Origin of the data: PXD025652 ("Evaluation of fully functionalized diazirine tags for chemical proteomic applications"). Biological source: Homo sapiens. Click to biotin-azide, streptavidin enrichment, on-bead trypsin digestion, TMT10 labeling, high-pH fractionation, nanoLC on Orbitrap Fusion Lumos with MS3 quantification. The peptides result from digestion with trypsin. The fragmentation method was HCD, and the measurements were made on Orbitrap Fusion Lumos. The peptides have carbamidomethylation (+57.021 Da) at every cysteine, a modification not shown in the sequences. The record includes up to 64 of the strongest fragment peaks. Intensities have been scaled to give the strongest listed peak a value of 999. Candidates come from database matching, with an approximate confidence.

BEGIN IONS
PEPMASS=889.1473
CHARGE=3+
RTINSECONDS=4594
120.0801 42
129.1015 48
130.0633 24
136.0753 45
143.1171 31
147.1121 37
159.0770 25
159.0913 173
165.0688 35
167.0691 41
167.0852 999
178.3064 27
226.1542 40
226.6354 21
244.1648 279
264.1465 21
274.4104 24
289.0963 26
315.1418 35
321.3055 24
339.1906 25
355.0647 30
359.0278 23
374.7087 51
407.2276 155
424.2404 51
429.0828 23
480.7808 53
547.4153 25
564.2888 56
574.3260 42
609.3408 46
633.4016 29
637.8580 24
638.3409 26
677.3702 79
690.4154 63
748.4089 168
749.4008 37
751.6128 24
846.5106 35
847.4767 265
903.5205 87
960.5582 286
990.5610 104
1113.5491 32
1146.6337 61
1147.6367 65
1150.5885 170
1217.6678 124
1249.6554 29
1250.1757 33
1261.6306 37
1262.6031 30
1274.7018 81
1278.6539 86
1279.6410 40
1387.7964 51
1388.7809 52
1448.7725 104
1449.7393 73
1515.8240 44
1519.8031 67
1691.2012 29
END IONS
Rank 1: HGQAGLLAVLWAGLQCSGGVGLLYPK
Est. probability: 0.99
PTMs: only the fixed ones
Molecular formula: C122H193N33O32S
Theoretical neutral mass: 2664.4210 Da
Explained intensity: 63%
Bond coverage: 18 of 25
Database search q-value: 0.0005
Source protein: Transmembrane reductase CYB561D2 (CYB561D2, O14569)
Protein's organism: Homo sapiens
Neutral mass: 2664.420 Da
Order not shown by the fragments: H1-L6, G19-V20
Labelled peaks: 960.5582: b10+ | 244.1648: y2+ | 847.4767: b9+ | 159.0913: immonium W | 1150.5885: y11+ | 748.4089: b8+ | 407.2276: y3+ | 1217.6678: b12+ | 990.5610: y10+ | 1448.7725: y14+ | 903.5205: y9+ | 1278.6539: y12+ | 1274.7018: b13+ | 677.3702: b7+ | 1519.8031: y15+ | 1147.6367: b11+ isotope | 690.4154: y6+ | 1146.6337: b11+ | 564.2888: b6+ | 480.7808: b10++ | 374.7087: b8++ | 1387.7964: b14+ | 424.2404: b9++ | 129.1015: y1-H2O+ | 609.3408: b12++ | 136.0753: immonium Y | 1515.8240: b15+ | 226.1542: y2-H2O+ | 147.1121: y1+ | 1261.6306: y12-NH3+ | 846.5106: y8+ | 315.1418: int(WAG) | 633.4016: y5+ | 289.0963: int(QC) | 339.1906: b7++ | 637.8580: b13++